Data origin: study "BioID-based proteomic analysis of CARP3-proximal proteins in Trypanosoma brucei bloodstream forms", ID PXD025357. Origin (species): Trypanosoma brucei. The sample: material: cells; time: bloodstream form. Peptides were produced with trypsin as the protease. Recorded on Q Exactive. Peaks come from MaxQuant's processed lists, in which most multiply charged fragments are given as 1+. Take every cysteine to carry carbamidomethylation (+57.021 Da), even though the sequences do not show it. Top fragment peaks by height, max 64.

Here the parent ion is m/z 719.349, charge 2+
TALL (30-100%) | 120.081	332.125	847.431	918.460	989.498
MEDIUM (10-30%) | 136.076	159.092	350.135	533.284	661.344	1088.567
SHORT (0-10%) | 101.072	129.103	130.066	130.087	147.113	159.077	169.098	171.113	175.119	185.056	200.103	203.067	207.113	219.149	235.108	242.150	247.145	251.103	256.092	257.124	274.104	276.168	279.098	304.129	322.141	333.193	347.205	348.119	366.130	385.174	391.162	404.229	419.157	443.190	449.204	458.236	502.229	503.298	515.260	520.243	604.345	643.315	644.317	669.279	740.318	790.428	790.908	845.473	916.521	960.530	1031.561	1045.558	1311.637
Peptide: DSFVAAWQWATR
Confidence: 0.99
Competing matches: none
Modifications: none | Share of listed intensity explained: 75% | Species: Trypanosoma brucei | Precursor neutral mass: 1436.683 Da | Residues whose order the peaks leave open: D1-S2
Peak identities: 101.072 is immonium Q; 120.081 is immonium F; 159.092 is immonium W; 171.113 is int VA; 175.119 is y1; 185.056 is b2-18; 203.067 is b2; 207.113 is int SF-28; 219.149 is int FV-28; 235.108 is int SF; 242.150 is int VAA; 247.145 is int FV; 276.168 is y2; 322.141 is a3; 332.125 is b3-18; 347.205 is y3; 350.135 is b3; 449.204 is b4; 502.229 is b5-18; 520.243 is b5; 533.284 is y4; 644.317 is y5-17; 661.344 is y5; 847.431 is y6; 918.460 is y7; 989.498 is y8; 1088.567 is y9